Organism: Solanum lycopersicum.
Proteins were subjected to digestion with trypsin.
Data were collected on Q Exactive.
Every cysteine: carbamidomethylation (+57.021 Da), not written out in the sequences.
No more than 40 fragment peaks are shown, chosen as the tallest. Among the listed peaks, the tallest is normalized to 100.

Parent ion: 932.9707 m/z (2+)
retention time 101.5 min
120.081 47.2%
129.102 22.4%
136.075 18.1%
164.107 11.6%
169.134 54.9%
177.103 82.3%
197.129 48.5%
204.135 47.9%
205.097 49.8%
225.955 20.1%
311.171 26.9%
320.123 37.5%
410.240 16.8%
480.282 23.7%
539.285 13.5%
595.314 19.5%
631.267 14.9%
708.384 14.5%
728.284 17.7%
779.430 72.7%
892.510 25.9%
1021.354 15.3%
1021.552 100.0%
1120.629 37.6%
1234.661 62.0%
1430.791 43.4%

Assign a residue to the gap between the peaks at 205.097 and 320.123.
Spacing 115.026 -> aspartate (D), residue mass 115.027.

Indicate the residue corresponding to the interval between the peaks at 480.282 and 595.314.
Delta = 115.032; match: aspartate (D) (residue mass 115.027).

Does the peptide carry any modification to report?
No modification to report.

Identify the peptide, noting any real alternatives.
GFDDPVNVEIALDYLGK
Certainty: very strong

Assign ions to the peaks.
* 204.135 = y2
* 480.282 = y4
* 595.314 = y5
* 708.384 = y6
* 779.430 = y7
* 892.510 = y8
* 1021.552 = y9
* 1120.629 = y10
* 1234.661 = y11
* 1430.791 = y13
* 205.097 = b2
* 320.123 = b3
* 631.267 = b6
* 129.102 = y1-H2O
* 728.284 = b7-NH3
* 177.103 = a2
* 169.134 = internal PV-CO
* 197.129 = internal PV
* 311.171 = internal PVN
* 410.240 = internal PVNV
* 539.285 = internal PVNVE
* 120.081 = immonium F
* 136.075 = immonium Y

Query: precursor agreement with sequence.
Calculated m/z: 932.9700; error: +0.8 ppm.